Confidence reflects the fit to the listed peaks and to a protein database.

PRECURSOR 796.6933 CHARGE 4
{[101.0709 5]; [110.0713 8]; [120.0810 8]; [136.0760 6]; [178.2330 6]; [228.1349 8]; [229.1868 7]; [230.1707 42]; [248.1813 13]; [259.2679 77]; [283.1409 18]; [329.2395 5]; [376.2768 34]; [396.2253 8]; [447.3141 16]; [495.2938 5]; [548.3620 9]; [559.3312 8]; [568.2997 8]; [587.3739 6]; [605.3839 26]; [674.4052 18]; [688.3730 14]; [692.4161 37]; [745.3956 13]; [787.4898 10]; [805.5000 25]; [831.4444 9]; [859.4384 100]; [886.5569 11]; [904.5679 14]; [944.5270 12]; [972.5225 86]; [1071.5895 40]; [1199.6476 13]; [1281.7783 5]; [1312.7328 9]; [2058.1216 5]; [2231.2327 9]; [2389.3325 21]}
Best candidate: (+229.16)-VTEEGNLVQLANLNC(+57.02)PGQIVISGTAK(+229.16) (high, 99%)
Mass error: +2.1 ppm
Bonds covered: 16 of 25
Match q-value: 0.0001
From protein: Malonyl CoA-acyl carrier protein transacylase (fabD, P71019)
Species: Bacillus subtilis
Precursor neutral mass: 3182.744 Da
Peak identities: 376.2768 y1, 447.3141 y2, 548.3620 y3, 605.3839 y4, 692.4161 y5, 805.5000 y6, 904.5679 y7, 329.2395 b1, 559.3312 b3, 688.3730 b4, 745.3956 b5, 859.4384 b6, 972.5225 b7, 1071.5895 b8, 1199.6476 b9, 1312.7328 b10, 587.3739 y4-H2O, 674.4052 y5-H2O, 787.4898 y6-H2O, 886.5569 y7-H2O, 1281.7783 y11-H2O, 831.4444 a6, 944.5270 a7, 228.1349 int NL, 283.1409 int PGQ, 396.2253 int PGQI, 495.2938 int PGQIV, 101.0709 immonium Q, 230.1707 intact tag

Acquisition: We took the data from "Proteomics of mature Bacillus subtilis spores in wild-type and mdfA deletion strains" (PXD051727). Sample: Bacillus subtilis PY79. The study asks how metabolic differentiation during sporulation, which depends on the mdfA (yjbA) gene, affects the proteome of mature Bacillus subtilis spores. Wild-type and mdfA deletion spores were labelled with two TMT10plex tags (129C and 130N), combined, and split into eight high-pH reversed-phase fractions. The sample: strain: PY79; material: mature spores; extract: high pH reversed-phase peptide fraction; fraction: 5. Protein digestion was performed with trypsin. Spectrometer: Orbitrap Fusion.